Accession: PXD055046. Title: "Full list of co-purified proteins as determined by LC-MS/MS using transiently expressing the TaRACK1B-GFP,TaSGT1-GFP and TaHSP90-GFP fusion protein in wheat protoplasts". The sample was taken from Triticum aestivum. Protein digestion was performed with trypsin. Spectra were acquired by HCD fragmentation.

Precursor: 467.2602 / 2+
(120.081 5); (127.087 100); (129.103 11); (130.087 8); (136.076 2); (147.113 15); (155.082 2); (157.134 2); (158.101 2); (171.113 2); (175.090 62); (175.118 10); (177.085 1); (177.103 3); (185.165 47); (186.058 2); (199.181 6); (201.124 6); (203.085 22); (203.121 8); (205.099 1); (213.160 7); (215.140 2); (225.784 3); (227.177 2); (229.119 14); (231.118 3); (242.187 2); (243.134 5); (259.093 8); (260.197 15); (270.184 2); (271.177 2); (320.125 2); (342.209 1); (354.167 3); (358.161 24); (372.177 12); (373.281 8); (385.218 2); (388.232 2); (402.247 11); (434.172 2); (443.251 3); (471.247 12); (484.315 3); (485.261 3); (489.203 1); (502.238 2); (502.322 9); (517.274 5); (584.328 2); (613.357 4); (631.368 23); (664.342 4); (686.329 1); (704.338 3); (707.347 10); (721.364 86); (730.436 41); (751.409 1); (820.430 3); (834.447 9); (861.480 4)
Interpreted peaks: 120.081 = imm F, 175.118 = y_1+, 185.165 = a_2+, 213.160 = b_2+, 242.187 = a_3+, 270.184 = b_3+, 271.177 = y_2-NH3+, 320.125 = int GFD, 385.218 = y_3-NH3+, 402.247 = y_3+, 517.274 = y_4+, 664.342 = y_5+, 704.338 = y_6-NH3+, 721.364 = y_6+, 834.447 = y_7+
Candidates, best first: {"VIGFDNLR": 0.95}
Mods: none
Chemical formula: C42H68N12O12
Precursor mass error: -2.3 ppm
Matched intensity: 29%
Backbone bonds with an ion: 6 of 7
Order not shown by the fragments: N6-L7
Further peaks fit a co-eluting peptide: AMVEELLK (2+, m/z 466.76): 147.113 = y_1+, 203.085 = b_2+, 260.197 = y_2+, 373.281 = y_3+, 502.322 = y_4+, 631.368 = y_5+, 730.436 = y_6+, 861.480 = y_7+